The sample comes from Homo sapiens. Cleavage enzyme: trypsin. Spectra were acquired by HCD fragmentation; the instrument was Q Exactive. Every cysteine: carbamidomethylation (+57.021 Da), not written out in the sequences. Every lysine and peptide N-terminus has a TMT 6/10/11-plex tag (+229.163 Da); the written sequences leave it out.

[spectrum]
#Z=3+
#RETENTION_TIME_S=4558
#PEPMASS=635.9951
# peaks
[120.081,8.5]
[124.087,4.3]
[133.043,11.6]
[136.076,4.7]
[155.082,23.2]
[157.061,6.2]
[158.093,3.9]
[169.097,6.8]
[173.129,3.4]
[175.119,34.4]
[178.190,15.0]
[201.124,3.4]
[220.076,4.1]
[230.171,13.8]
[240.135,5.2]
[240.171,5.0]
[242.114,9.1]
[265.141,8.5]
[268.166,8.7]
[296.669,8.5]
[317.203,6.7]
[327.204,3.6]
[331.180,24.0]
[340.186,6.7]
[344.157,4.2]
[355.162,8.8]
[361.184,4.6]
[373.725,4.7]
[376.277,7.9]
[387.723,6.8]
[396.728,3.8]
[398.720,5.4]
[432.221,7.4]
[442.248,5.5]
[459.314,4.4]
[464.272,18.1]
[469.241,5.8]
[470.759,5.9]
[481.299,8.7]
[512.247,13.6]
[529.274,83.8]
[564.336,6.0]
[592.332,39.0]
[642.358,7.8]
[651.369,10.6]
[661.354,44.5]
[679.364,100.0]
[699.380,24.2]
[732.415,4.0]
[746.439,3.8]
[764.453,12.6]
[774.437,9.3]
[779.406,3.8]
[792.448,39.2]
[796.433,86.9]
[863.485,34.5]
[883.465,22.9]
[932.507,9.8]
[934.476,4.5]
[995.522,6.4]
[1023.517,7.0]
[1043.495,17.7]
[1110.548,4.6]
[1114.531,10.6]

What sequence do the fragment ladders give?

Since the precursor at m/z 635.9951 has charge 3+, its neutral mass is 1904.963 Da.

y series, C-terminal residue first, counted from water plus a proton (19.018):
y1 175.119: +156.101 = R
y? 361.184: +186.065 = possibly W, or A + D, or E + G (order not shown)
y? 432.221: +71.037 = A
y? 529.274: +97.053 = P
y? 642.358: +113.084 = L/I
y? 699.380: +57.022 = G
y? 796.433: +97.053 = P
y? 883.465: +87.032 = S
y? 1043.495: +160.030 = C(+57.02)
y? 1114.531: +71.036 = A
Mass difference, last y ion to MH+: 791.44 = an open gap

b series | from N-terminus | start H+ (1.007):
b1 317.203: +316.196 = S with the terminal +229.16
b2 464.272: +147.069 = F
b3 592.332: +128.060 = Q
b4 679.364: +87.032 = S
b5 792.448: +113.084 = L/I
b6 863.485: +71.037 = A
b7 1023.517: +160.032 = C(+57.02)
b8 1110.548: +87.031 = S

So far the sequence reads SFQSLACSPGLPA(186.065 Da)R, with masses in place of the unread parts. Leu and Ile weigh the same, so both are written L.

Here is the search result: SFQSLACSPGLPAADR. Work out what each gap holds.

186.065 Da is AD, whose residues add up to 186.064.
Its calculated mass is 1904.962 Da, and the precursor gives 1904.963.

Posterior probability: 99%
Annotation:
120.081  imm(F)
133.043  imm(C(cam))
155.082  PG internal
158.093  y1-NH3+
169.097  PA internal
173.129  SL-CO internal
175.119  y1+
201.124  SL internal
230.171  intact tag
240.135  PAA internal
242.114  SPG internal
265.141  y5++
268.166  PGL internal
317.203  b1+
344.157  y3-NH3+
355.162  PAAD internal
361.184  y3+
398.720  y8++
432.221  y4+
464.272  b2+
512.247  y5-NH3+
529.274  y5+
564.336  a3+
592.332  b3+
642.358  y6+
651.369  a4+
661.354  b4-H2O+
679.364  b4+
699.380  y7+
764.453  a5+
774.437  b5-H2O+
779.406  y8-NH3+
792.448  b5+
796.433  y8+
863.485  b6+
883.465  y9+
995.522  a7+
1023.517  b7+
1043.495  y10+
1110.548  b8+
1114.531  y11+